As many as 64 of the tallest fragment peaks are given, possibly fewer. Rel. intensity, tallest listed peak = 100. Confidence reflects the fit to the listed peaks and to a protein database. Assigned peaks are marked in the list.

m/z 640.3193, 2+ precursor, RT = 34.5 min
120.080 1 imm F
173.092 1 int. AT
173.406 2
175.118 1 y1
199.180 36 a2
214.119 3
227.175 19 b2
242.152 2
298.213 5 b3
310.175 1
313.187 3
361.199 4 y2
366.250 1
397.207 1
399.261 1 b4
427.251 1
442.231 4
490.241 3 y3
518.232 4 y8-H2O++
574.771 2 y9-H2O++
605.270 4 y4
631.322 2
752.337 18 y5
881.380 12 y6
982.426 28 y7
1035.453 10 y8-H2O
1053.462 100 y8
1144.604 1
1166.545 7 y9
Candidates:
  IIATEFDEWR | very strong
PTMs: none
Elemental formula: C59H86N14O18
Calculated mass: 1278.6245 Da
Share of listed intensity explained: 92%
Backbone bonds with an ion: 9 of 9
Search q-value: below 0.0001
Protein: Gluconate 5-dehydrogenase (gno, A0A0D8FTQ0)
Organism: Ferrimicrobium acidiphilum
Precursor neutral mass: 1278.624 Da

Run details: The sample was obtained from Ferrimicrobium acidiphilum DSM 19497. The sample: strain: DSM 19497; material: cells. Proteolysis was carried out with trypsin. Data were collected with HCD fragmentation on Orbitrap Fusion.